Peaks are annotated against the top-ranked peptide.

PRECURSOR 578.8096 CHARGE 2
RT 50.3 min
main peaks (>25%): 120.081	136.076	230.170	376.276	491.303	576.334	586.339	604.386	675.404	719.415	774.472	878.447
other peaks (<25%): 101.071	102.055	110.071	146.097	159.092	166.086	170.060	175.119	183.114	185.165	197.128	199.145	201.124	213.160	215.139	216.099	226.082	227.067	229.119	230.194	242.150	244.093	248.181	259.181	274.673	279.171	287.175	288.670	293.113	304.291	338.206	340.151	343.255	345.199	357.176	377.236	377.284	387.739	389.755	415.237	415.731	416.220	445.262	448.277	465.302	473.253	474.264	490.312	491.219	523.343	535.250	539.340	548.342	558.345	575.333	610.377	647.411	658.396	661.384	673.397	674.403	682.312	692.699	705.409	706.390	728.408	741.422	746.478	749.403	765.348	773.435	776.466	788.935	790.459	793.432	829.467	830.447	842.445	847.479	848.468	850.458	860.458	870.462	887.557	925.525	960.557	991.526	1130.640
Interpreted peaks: y(1) +F = 166.09, y(2) +I = 279.17, b(1) +[TMT6plex]-D = 345.20, b(2) +Q = 473.25, b(3) +I = 586.34, b(4) +Y = 749.40, b(5) +E = 878.45, b(6) +I = 991.53, a(2) = 445.26, a(3) = 558.35, imm Q = 101.07, imm E = 102.06, imm F = 120.08, imm Y = 136.08, intact tag = 230.17
Best hit: [TMT6plex]-DQIYEIF
P(correct): 95%
Other candidates: none found
Formula: C52[13C]4H82N9[15N]O16
Share of listed intensity explained: 24%
Backbone bonds with an ion: 6 of 6
Cleavage: one end was not made by the enzyme
Residues the ladder does not order: none

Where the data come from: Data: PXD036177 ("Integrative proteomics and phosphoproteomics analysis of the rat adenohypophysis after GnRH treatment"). The sample is from Rattus norvegicus. The sample: material: adenohypophysis; multiplexed conditions: negative control and GnRH (gonadorelin) treated. Peptides were generated by digestion with trypsin. Precursors were fragmented using HCD; instrument: Q Exactive HF.